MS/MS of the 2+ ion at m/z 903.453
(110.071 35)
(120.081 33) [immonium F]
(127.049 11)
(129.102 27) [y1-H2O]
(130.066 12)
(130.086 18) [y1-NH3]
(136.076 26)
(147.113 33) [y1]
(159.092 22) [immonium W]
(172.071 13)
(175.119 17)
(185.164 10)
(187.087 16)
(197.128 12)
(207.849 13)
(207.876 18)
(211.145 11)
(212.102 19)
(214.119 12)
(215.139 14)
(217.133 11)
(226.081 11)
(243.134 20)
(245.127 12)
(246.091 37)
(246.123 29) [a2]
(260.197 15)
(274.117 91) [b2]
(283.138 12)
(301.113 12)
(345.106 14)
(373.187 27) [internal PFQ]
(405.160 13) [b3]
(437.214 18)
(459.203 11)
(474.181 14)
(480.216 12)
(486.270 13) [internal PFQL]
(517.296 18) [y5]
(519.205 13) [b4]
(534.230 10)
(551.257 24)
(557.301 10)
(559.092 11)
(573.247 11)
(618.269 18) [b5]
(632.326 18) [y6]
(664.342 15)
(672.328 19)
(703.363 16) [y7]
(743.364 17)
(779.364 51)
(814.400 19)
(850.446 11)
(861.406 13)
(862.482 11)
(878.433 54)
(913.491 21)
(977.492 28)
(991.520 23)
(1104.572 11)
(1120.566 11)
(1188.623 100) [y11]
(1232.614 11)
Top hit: SWMNVPFQLADAALDK (prob. 98%)
Mods: none; Molecular formula: C82H124N20O24S; Calculated mass: 1804.8818 Da; Explained intensity: 37%; Bonds covered: 8 of 15; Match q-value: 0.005; Neutral mass: 1804.891 Da; Order not shown by the fragments: S1-W2, P6-L9, A12-D15

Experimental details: Protease: trypsin. Tandem mass spectra were obtained on Q Exactive by means of HCD fragmentation.